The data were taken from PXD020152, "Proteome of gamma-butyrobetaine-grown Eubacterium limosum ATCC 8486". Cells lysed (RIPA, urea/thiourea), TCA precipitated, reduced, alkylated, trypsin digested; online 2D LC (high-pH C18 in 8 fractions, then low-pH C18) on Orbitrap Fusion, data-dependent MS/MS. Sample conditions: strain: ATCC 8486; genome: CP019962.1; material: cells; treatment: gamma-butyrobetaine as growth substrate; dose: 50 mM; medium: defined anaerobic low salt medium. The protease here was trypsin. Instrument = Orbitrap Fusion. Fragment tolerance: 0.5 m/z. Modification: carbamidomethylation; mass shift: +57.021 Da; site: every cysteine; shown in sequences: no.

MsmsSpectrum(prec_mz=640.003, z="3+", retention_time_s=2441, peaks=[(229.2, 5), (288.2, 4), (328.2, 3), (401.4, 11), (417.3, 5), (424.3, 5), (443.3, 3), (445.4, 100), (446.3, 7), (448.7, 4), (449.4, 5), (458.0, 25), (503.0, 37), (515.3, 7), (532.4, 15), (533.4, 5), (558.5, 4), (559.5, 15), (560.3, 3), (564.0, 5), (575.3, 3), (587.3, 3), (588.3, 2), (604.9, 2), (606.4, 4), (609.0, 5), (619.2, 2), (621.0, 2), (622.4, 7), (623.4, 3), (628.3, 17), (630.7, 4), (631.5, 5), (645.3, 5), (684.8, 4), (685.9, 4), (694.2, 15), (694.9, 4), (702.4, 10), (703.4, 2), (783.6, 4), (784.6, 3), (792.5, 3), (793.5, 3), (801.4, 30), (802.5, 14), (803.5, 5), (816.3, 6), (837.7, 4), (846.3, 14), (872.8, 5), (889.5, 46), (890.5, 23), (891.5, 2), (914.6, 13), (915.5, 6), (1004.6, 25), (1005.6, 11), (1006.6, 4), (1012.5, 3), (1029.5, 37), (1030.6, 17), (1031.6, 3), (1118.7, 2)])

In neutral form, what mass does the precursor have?
1916.987 Da; that is (m/z − 1.00728) times 3.

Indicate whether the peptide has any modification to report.
No, none.

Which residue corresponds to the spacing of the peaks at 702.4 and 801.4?
Observed difference: 99.0. Matching residue: valine (V). Residue mass: 99.1.

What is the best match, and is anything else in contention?
QVPVYDVLDPFLDELR - secure, 99%

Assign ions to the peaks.
y2 288.2, b7^2+ 401.4, y3 417.3, b4 424.3, y7^2+ 445.4, b8^2+ 458.0, y8^2+ 503.0, y4 532.4, y4 M+1 533.4, y9^2+ 559.5, b10^2+ 564.0, b5 587.3, y10^2+ 609.0, y5-NH3 or b11-H2O^2+ 628.3, b12^2+ 694.2, b6 702.4, b6 M+1 703.4, y6 792.5, b7 801.4, b7 M+1 802.5, y14^2+ 846.3, y7 889.5, y7 M+1 890.5, b8 914.6, b8 M+1 915.5, y8 1004.6, y8 M+1 1005.6, b9 1029.5, b9 M+1 1030.6

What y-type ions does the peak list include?
y2, y3, y4, y6, y7, y8, y9, y10 and y14.